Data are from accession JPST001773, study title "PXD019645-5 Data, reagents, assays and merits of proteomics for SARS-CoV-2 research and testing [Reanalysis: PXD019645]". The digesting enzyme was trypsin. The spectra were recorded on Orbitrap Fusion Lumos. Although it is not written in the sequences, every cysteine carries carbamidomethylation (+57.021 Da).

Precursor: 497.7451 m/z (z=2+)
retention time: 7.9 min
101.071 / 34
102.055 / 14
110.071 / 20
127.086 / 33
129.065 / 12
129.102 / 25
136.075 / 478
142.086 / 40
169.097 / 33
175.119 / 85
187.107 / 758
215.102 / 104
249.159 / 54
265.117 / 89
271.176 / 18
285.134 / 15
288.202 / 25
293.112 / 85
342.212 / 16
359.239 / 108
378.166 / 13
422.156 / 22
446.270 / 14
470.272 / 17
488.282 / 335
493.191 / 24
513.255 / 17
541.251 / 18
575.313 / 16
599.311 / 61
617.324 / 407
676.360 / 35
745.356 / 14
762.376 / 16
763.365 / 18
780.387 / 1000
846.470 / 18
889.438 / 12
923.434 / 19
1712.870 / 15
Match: DVYEEAIR
Match confidence: 0.99
Also possible: nothing close
Modifications: none | Molecular formula: C43H67N11O16 | Monoisotopic mass: 993.4767 Da | Error: -1.1 ppm | Share of listed intensity explained: 89% | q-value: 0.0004 | Precursor neutral mass: 993.476 Da | Stretches of unproven order: D1-V2
Interpreted peaks: [(102.055, "imm. E"), (136.075, "imm. Y"), (175.119, "y1"), (187.107, "a2"), (215.102, "b2"), (265.117, "int(YE-CO)"), (271.176, "y2-NH3"), (288.202, "y2"), (293.112, "int(YE)"), (342.212, "y3-NH3"), (359.239, "y3"), (378.166, "b3"), (422.156, "int(YEE)"), (470.272, "y4-H2O"), (488.282, "y4"), (493.191, "int(YEEA)"), (599.311, "y5-H2O"), (617.324, "y5"), (762.376, "y6-H2O"), (763.365, "y6-NH3"), (780.387, "y6")]